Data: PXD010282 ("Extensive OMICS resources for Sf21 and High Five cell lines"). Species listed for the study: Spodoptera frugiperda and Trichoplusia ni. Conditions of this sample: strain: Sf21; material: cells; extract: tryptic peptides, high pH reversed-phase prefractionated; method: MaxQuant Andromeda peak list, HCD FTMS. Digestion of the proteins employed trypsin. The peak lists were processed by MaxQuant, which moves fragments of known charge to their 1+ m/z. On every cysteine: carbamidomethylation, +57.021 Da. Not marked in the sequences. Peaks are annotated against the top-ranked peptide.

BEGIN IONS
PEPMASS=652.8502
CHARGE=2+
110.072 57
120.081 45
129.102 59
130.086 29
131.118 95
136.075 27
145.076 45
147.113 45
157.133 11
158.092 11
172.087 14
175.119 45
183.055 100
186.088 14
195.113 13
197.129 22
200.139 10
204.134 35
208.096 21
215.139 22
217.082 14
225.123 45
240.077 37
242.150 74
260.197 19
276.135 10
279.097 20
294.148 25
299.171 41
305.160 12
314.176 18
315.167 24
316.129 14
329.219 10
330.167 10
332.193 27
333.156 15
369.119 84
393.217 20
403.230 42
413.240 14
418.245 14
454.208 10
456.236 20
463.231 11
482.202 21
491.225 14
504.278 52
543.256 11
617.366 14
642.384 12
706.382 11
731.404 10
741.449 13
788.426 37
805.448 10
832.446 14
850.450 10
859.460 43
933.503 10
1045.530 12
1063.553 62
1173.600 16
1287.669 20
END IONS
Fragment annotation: {"147.113": "y1", "204.134": "y2", "332.193": "y3", "403.230": "y4", "504.278": "y5", "617.366": "y6", "731.404": "y7", "788.426": "y8", "859.460": "y9", "1063.553": "y11", "242.150": "b2", "299.171": "b3", "129.102": "y1-18", "130.086": "y1-17", "315.167": "y3-17", "1173.600": "y12-18", "225.123": "b2-17", "276.135": "int(GFA)", "333.156": "int(QGF)", "120.081": "F immonium"}
Peptide: LQGFAGNITAQGK
Estimated probability: 0.99
PTMs: none; Formula: C57H93N17O18; Monoisotopic mass: 1303.6884 Da; Precursor error: -2.0 ppm; Residues the ladder does not order: L1-Q2